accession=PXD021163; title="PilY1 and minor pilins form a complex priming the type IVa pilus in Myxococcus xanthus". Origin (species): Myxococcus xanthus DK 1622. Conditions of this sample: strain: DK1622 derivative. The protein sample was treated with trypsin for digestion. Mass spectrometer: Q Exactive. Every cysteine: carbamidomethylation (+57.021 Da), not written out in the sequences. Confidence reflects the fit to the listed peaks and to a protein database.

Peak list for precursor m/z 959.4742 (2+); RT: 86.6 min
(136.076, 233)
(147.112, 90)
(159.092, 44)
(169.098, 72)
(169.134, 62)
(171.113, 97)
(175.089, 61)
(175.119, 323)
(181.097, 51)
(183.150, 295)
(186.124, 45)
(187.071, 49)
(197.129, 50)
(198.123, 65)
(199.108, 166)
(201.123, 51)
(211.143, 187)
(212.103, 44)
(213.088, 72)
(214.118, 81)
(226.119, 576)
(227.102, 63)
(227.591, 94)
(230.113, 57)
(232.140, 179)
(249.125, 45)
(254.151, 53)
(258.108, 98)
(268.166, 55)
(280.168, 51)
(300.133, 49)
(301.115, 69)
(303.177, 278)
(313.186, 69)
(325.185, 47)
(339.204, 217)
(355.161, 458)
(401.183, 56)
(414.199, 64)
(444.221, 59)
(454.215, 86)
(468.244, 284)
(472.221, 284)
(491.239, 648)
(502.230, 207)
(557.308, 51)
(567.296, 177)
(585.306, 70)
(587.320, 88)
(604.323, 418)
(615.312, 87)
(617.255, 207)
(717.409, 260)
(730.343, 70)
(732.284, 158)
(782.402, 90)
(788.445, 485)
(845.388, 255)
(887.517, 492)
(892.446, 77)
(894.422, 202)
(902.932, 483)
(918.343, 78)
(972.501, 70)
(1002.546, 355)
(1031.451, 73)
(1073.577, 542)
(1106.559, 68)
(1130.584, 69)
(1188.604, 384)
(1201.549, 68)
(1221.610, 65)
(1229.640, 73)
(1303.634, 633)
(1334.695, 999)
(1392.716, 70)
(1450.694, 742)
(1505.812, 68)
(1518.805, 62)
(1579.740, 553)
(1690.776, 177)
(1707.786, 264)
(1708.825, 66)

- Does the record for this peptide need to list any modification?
  No modifications to list.

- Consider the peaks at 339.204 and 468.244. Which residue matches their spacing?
  The gap amounts to 129.040; the matching residue is glutamate (E) at residue mass 129.043.

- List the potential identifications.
  1) LPQEFDDADVAIIGMAGR: 99%

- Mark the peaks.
  175.119,y1
232.140,y2
303.177,y3
491.239,y5
604.323,y6
717.409,y7
788.445,y8
887.517,y9
1002.546,y10
1073.577,y11
1188.604,y12
1303.634,y13
1450.694,y14
1579.740,y15
1707.786,y16
902.932,y17++
211.143,b2
339.204,b3
468.244,b4
615.312,b5
730.343,b6
1201.549,b11
1690.776,y16-NH3
845.388,y16-H2O++
894.422,y17-NH3++
183.150,a2
587.320,a5
171.113,internal VA
187.071,internal DA
198.123,internal PQ-CO
226.119,internal PQ
230.113,internal QE-CO
258.108,internal QE
355.161,internal PQE
502.230,internal PQEF
617.255,internal PQEFD
732.284,internal PQEFDD